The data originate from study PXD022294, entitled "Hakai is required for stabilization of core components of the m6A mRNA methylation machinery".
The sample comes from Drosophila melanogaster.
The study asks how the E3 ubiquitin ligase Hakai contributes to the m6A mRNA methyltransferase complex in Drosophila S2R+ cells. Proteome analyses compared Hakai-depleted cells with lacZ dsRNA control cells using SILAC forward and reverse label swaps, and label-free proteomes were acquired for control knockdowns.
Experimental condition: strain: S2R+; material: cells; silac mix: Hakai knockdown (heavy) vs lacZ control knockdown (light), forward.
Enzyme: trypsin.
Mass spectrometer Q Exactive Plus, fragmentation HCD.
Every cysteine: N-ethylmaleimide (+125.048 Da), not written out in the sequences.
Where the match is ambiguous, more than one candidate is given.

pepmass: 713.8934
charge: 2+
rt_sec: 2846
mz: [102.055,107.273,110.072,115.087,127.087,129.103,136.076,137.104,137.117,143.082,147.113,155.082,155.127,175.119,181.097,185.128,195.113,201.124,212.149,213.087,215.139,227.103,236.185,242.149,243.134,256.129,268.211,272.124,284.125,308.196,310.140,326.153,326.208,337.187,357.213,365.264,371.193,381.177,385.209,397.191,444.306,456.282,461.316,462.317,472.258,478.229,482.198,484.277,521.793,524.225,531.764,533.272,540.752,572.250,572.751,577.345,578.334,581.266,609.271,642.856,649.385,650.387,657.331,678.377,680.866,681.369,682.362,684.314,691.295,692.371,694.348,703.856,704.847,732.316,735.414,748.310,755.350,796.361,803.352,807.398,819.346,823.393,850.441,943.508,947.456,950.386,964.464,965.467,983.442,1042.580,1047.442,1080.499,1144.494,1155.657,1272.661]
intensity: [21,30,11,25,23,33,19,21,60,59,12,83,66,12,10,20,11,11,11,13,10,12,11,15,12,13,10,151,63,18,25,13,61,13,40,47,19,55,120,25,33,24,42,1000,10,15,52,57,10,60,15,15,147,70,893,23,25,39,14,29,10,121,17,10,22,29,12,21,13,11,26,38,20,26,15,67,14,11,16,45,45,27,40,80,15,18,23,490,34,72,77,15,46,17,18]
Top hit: AAEIVK(+8)DDDPPIK(+8)
Conf.: 99%
Mods: a heavy SILAC label on K6 and a heavy SILAC label on K13
Calculated mass: 1425.7686 Da
Precursor mass error: +2.5 ppm
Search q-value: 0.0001
Residues whose order the peaks leave open: none
Annotated peaks:
- 102.055: Imm-E
- 115.087: a2
- 137.117: y1-18
- 143.082: b2
- 155.127: y1
- 195.113: internal PP
- 213.087: internal DP
- 215.139: internal EI-28
- 236.185: internal VK(+8)
- 243.134: internal EI
- 268.211: y2
- 272.124: b3
- 308.196: internal PPI
- 310.140: internal DPP
- 357.213: a4
- 365.264: y3
- 385.209: b4
- 444.306: y4-18
- 456.282: a5
- 462.317: y4
- 472.258: y8(2+)
- 482.198: internal K(+8)DDD
- 484.277: b5
- 521.793: y9(2+)
- 531.764: b10(2+)
- 577.345: y5
- 578.334: y10(2+)
- 642.856: y11(2+)
- 678.377: y12(2+)
- 692.371: y6
- 735.414: b7
- 807.398: y7
- 850.441: b8
- 943.508: y8
- 947.456: b9-18
- 965.467: b9
- 1042.580: y9
- 1155.657: y10
- 1272.661: b12